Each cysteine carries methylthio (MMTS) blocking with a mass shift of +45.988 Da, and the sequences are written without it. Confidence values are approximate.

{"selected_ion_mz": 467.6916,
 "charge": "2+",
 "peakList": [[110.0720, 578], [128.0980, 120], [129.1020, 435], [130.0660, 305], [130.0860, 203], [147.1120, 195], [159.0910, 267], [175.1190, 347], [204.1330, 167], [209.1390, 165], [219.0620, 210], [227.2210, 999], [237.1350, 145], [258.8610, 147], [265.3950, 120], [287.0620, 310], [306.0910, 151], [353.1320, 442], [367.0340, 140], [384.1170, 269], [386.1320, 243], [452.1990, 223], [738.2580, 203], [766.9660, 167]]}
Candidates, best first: {"VPCHVCGK": "99%"}
Molecular formula: C37H63N11O9S4
Precursor error: -0.7 ppm
Share of listed intensity explained: 47%
Bonds covered: 5 of 7
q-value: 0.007
Stretches of unproven order: V1-P2, C3-H4
Peak labels: immonium H 110.0720; y1-H2O 129.1020; y1-NH3 130.0860; y1 147.1120; y2 204.1330; int VCG 306.0910; y3 353.1320; int PCH 384.1170; int CHV 386.1320; y4 452.1990; y6 738.2580

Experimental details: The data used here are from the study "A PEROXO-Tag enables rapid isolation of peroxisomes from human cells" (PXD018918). The sample analysed here came from Homo sapiens. The study introduces a peroxisome-targeted 3XHA epitope tag (PEROXO-Tag) and an anti-HA immunoprecipitation workflow for rapid isolation of peroxisomes from HEK293T cells, characterised by proteomics. The sample: strain: HEK293T; material: whole-cell lysate; extract: none (whole-cell digest); pool: Control-PEROXO and HA-PEROXO cells combined, high pH fractionated. Cleavage enzyme: trypsin. The peptides were measured on Q Exactive HF-X.